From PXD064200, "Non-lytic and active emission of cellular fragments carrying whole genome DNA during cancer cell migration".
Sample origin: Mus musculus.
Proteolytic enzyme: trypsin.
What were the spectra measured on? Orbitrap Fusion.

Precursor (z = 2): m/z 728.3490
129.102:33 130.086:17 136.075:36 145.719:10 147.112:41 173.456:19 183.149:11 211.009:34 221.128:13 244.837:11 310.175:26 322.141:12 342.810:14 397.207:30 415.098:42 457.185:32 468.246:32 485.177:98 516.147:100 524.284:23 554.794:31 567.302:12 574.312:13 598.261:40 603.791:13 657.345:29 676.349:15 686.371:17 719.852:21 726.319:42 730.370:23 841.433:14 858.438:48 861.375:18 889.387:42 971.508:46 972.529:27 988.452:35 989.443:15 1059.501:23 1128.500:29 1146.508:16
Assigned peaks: y1 (147.112), y2 (310.175), y3 (397.207), y4 (468.246), y6 (730.370), y7 (858.438), y8 (971.508), y9++ (554.794), b4 (485.177), b5 (598.261), b6 (726.319), b7 (889.387), b8 (988.452), b9 (1059.501), b10 (1146.508), y1-H2O (129.102), y1-NH3 (130.086), b10-H2O (1128.500), a4 (457.185), int ASY (322.141), Y immonium (136.075)
Peptide matches:
* [+27.9949]-DFGHIQYVASYK | high
Mass error: +0.3 ppm; Matched intensity: 61%; Cleavages seen: 9 of 11; Species: Mus musculus; Measured neutral mass: 1454.683 Da; Order taken from the database: D1-G3